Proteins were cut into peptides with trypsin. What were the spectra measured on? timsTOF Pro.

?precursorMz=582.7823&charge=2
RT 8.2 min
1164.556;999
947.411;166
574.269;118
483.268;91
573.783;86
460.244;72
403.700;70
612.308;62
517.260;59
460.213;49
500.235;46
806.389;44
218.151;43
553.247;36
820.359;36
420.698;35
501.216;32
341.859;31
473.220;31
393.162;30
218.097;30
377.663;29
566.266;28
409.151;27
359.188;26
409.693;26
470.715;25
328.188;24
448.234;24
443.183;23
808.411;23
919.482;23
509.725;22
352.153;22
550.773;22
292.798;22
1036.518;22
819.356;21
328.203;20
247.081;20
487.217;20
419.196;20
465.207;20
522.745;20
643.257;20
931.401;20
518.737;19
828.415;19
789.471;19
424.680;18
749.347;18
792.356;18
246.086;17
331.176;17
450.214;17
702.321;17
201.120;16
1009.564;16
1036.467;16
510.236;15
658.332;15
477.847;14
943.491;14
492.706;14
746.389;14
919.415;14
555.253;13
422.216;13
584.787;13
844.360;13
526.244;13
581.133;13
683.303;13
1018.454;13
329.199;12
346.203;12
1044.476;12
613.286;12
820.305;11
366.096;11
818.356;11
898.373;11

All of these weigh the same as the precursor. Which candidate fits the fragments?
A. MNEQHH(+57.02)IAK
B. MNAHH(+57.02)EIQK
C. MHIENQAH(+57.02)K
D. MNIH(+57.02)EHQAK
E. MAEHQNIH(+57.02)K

D = MNIH(+57.02)EHQAK. Match counts for b and y ions: 8 for A, 6 for B, 3 for C, 15 for D and 3 for E.

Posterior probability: 90%
Ions assigned: 218.15 (y2+) | 346.20 (y3+) | 483.27 (y4+) | 612.31 (y5+) | 806.39 (y6+) | 403.70 (y6++) | 919.48 (y7+) | 460.24 (y7++) | 517.26 (y8++) | 246.09 (b2+) | 553.25 (b4+) | 819.36 (b6+) | 947.41 (b7+) | 1018.45 (b8+) | 509.73 (b8++) | 201.12 (y2-NH3+) | 465.21 (b7-H2O++) | 501.22 (b8-NH3++) | 218.10 (a2+) | 331.18 (a3+) | 919.42 (a7+) | 573.78 (parent-H2O++) | 574.27 (parent-NH3++) | 1164.56 (parent+) | 422.22 (int(NIH(+57.02)))